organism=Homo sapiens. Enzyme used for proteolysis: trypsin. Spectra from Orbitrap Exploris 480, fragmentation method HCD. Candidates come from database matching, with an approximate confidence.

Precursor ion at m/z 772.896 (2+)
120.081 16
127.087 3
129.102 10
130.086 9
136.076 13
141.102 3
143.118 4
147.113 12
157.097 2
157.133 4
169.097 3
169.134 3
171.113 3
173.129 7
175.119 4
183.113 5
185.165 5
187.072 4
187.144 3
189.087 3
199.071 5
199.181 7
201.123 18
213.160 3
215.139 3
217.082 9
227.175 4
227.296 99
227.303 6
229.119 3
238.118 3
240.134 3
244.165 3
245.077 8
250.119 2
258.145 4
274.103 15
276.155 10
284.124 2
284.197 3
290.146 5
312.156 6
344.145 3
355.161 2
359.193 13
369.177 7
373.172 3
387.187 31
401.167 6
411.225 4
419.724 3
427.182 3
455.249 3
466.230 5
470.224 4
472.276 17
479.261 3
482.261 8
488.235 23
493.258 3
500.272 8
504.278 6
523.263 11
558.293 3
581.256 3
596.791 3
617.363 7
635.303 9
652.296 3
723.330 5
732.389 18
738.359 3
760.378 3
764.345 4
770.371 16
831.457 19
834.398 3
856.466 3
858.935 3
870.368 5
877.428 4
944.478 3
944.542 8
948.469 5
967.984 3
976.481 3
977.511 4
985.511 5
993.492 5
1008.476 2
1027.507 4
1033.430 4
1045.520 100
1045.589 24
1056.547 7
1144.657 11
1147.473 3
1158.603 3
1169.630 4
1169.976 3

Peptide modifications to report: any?
Yes, the peptide bears deamidation on N12.

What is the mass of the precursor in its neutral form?
1543.777 Da = 2 × (m/z − 1.00728).

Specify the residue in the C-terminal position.
Lysine, K.

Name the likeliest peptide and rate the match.
  ISEGLPALEFPN[Deamidated]EK (confidence 98%)

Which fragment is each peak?
y9 = 1045.520, b4 = 387.187, y4 = 488.235, b2 = 201.123, a5 = 472.276, imm F = 120.081, internal-SEG = 274.103, a4 = 359.193, y1 = 147.113, y9++ = 523.263, y1-H2O = 129.102, y2 = 276.155, y5 = 635.303, y1-NH3 = 130.086, b5 = 500.272, b5-H2O = 482.261, b4-H2O = 369.177, a2 = 173.129, b3-H2O = 312.156, y8 = 948.469, b2-H2O = 183.113, y2-H2O = 258.145, y4-H2O = 470.224, internal-PALE = 411.225, y9-H2O = 1027.507, y6 = 764.345, y7 = 877.428, internal-PALEF = 558.293, y3-H2O = 373.172, y10 = 1158.603